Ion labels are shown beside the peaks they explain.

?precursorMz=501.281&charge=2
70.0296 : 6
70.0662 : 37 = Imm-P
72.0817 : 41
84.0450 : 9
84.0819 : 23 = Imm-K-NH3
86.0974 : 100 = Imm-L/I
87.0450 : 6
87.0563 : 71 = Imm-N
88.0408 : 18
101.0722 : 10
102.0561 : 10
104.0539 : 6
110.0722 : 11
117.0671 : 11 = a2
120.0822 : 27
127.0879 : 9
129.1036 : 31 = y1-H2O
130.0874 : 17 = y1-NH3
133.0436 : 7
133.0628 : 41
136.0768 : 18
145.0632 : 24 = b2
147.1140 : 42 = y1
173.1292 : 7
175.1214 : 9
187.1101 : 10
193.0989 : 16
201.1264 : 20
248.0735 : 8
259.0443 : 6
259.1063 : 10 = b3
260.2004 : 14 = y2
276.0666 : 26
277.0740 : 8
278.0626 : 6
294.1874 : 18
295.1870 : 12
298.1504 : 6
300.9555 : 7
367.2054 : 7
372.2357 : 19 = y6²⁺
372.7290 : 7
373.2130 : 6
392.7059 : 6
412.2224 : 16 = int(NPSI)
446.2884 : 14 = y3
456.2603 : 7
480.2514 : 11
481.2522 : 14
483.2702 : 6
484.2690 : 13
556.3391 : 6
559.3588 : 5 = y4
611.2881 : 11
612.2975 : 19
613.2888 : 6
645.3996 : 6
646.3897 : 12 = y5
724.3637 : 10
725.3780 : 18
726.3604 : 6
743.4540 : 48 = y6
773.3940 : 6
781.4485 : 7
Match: SGNPSIWLK
Match confidence: 0.99
Chemical formula: C46H72N12O13 | Calculated monoisotopic mass: 1000.5342 Da | Bond coverage: 7 of 8 | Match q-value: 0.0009 | Taxon: Homo sapiens | Cleavage: one end was not made by the enzyme | Residues the ladder does not order: S1-G2

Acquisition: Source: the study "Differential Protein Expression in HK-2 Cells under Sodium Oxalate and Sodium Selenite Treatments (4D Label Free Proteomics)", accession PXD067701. The sample originates from Homo sapiens. Conditions of this sample: strain: HK-2; material: cells. Digestion of the proteins employed trypsin. For these measurements the instrument was Q Exactive and fragmentation was done by HCD.